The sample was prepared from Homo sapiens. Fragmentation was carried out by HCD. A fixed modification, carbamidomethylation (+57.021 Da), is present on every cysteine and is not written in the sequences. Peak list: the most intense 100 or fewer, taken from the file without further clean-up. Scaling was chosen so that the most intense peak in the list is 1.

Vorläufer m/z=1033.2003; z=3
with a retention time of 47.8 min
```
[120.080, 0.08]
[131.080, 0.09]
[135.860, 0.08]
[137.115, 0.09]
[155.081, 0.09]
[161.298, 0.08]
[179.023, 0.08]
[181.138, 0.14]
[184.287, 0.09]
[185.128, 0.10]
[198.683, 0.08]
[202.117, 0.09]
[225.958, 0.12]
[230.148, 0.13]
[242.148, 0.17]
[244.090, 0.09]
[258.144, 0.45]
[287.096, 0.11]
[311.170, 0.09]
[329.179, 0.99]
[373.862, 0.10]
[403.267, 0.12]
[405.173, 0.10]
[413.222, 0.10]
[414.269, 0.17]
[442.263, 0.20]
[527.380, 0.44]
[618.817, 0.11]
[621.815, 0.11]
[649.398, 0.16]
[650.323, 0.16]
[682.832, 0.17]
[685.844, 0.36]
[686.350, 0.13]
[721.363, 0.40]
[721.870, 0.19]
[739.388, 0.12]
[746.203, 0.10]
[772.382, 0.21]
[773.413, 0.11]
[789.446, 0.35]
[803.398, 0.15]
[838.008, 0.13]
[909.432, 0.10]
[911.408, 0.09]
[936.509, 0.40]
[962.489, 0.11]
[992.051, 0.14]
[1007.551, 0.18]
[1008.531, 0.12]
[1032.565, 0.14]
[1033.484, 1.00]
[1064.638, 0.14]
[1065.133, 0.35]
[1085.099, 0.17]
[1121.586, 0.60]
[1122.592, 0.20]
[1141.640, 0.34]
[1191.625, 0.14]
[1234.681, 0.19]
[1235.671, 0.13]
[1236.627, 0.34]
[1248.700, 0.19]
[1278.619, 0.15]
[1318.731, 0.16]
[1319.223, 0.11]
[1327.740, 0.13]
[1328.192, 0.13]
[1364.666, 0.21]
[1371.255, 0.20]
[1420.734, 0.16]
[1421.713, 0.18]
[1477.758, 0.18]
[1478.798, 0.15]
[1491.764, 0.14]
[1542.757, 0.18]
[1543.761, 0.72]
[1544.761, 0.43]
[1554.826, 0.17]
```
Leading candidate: SGLAIVSQHDLDQLQADAINAFGESLQKK via the M+1 peak
Confidence: very likely, 85%
PTMs: none
Theoretical neutral mass: 3095.5887 Da
Matched intensity: 41%
Bond coverage: 15 of 28
Protein match: Nuclear pore complex protein Nup205 (NUP205, Q92621)
Protein positions: 1950-1978
Annotation: 120.080 -> imm. F, 185.128 -> internal-LA, 230.148 -> a3, 242.148 -> internal-QL, 244.090 -> internal-DQ, 258.144 -> b3, 311.170 -> b4-H2O, 329.179 -> b4, 403.267 -> y3, 405.173 -> internal-AFGE, 414.269 -> a5, 442.263 -> b5, 618.817 -> b12 2+, 682.832 -> b13 2+, 739.388 -> b14 2+, 789.446 -> y7, 803.398 -> b15 2+, 936.509 -> y8, 1007.551 -> y9, 1121.586 -> b11, 1122.592 -> b11 13C, 1234.681 -> y11, 1236.627 -> b12, 1278.619 -> y23 2+, 1328.192 -> y24 2+, 1364.666 -> b13, 1420.734 -> y13, 1477.758 -> b14, 1491.764 -> y14